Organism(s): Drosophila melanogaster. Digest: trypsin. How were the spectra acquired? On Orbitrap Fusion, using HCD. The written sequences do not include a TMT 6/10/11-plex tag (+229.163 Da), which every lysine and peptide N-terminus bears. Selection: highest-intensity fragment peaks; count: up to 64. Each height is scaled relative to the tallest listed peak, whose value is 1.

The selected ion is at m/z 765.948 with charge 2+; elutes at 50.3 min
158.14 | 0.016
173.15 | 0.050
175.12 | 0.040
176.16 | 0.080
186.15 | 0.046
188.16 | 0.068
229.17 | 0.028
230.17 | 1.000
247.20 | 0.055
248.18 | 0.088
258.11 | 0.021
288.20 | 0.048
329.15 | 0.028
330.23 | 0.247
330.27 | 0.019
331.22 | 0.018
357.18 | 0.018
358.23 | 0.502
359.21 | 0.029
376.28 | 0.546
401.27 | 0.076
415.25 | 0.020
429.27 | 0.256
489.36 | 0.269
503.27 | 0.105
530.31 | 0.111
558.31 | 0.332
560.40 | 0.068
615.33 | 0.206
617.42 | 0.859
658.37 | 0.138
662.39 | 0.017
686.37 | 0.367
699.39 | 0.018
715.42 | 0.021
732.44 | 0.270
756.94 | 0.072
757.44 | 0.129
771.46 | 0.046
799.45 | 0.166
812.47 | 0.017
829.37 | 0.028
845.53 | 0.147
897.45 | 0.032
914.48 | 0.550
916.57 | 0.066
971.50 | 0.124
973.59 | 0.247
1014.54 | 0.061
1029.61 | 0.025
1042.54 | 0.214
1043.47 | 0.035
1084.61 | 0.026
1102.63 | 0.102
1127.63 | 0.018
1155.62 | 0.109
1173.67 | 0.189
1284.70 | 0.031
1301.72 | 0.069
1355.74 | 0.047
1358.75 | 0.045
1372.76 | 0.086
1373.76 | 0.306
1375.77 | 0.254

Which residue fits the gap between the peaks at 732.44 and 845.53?
Difference 113.09, in line with leucine or isoleucine (L/I) (residue mass 113.08).

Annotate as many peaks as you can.
y1 +K at 376.28 | y2 +L at 489.36 | y3 +A at 560.40 | y4 +G at 617.42 | y5 +D at 732.44 | y6 +I at 845.53 | y7 +A at 916.57 | y8 +G at 973.59 | y9 +E at 1102.63 | y10 +A at 1173.67 | b1 +Q at 358.23 | b2 +A at 429.27 | b3 +E at 558.31 | b4 +G at 615.33 | b5 +A at 686.37 | b6 +I at 799.45 | b7 +D at 914.48 | b8 +G at 971.50 | b9 +A at 1042.54 | b10 +L at 1155.62 | y5-17 at 715.42 | y9-18 at 1084.61 | b7-17 at 897.45 | a1 at 330.23 | a2 at 401.27 | a3 at 530.31 | a5 at 658.37 | a6 at 771.46 | a9 at 1014.54 | a10 at 1127.63 | prec-18^2 at 756.94 | prec-17^2 at 757.44 | internal AEG at 258.11 | internal AEGA at 329.15 | internal GAID at 357.18 | whole tag at 230.17

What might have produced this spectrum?
- QAEGAIDGALK [99%]